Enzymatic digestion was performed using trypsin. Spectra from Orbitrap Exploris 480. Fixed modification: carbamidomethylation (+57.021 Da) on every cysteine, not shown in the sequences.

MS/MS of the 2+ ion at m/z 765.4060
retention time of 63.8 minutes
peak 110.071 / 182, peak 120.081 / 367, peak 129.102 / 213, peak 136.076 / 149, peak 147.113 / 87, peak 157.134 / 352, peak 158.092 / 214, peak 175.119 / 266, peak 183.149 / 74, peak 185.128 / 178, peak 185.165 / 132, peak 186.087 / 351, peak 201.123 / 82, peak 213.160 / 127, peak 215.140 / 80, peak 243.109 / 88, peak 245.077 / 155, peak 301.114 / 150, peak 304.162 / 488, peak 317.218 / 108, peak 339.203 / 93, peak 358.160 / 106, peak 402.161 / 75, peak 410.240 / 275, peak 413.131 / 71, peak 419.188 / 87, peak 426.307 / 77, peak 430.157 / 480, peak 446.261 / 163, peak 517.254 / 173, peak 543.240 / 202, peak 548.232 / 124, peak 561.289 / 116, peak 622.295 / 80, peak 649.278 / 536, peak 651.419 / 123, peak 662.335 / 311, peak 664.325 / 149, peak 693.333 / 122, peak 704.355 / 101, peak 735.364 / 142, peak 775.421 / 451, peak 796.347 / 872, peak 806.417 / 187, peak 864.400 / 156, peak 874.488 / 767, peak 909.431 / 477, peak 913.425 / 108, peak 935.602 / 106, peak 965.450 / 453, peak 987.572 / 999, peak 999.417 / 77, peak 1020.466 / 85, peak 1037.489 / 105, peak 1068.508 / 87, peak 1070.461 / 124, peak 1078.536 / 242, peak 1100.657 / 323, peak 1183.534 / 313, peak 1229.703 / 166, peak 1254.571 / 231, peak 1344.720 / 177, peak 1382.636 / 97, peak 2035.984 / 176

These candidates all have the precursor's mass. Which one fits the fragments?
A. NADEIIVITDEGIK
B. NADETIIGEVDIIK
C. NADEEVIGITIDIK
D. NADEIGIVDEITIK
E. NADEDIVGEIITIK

Candidate A.

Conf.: 99%
Marked peaks: 147.113 is y1; 317.218 is y3; 446.261 is y4; 561.289 is y5; 662.335 is y6; 775.421 is y7; 874.488 is y8; 987.572 is y9; 1100.657 is y10; 1229.703 is y11; 1344.720 is y12; 186.087 is b2; 301.114 is b3; 430.157 is b4; 543.240 is b5; 129.102 is y1-H2O; 413.131 is b4-NH3; 158.092 is a2; 402.161 is a4; 358.160 is int(DEI)